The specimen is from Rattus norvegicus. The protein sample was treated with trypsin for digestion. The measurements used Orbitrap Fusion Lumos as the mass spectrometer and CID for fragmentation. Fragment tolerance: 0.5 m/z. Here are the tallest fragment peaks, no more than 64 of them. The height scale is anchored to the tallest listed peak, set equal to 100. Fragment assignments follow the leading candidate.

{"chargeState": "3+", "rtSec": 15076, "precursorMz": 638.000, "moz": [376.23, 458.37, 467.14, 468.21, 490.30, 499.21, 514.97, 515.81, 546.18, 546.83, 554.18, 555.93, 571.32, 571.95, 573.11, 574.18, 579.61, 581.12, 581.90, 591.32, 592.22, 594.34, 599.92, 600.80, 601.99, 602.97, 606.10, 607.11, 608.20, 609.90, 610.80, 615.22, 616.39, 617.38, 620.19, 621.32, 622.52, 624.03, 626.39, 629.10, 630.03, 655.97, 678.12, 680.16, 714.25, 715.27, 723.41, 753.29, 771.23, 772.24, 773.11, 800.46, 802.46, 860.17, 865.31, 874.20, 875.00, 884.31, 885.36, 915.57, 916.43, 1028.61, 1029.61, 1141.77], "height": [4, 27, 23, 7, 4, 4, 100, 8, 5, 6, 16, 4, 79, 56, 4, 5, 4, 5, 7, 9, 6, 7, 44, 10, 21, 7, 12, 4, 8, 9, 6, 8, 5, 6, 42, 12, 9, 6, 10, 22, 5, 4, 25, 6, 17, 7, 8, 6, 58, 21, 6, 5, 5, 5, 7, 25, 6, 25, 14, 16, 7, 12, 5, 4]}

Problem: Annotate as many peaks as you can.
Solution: 458.37 (b7++), 467.14 (y4+), 468.21 (y4+ isotope), 514.97 (b8++), 554.18 (y5+), 571.32 (b9++), 591.32 (b3+), 599.92 (b10++), 714.25 (y6+), 715.27 (y6+ isotope), 723.41 (b12++), 753.29 (y7-H2O+), 771.23 (y7+), 772.24 (y7+ isotope), 800.46 (b14++), 802.46 (b6+), 874.20 (b15++), 884.31 (y8+), 885.36 (y8+ isotope), 915.57 (b7+), 916.43 (b7+ isotope), 1028.61 (b8+), 1029.61 (b8+ isotope), 1141.77 (b9+)

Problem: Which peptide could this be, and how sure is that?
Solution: {"(+229.16)-LTFPGGLLIGC(+57.02)SPGFM(+15.99)": "confident"}

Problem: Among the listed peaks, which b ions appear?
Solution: b3, b6, b7, b8, b9, b10, b12, b14 and b15.

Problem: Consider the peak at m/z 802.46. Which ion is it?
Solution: The m/z 802.46 peak is b6+, meaning the first 6 residues (LTFPGG), charge 1+.

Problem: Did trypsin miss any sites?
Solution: Zero.

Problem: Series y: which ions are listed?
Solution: y4, y5, y6, y7 and y8.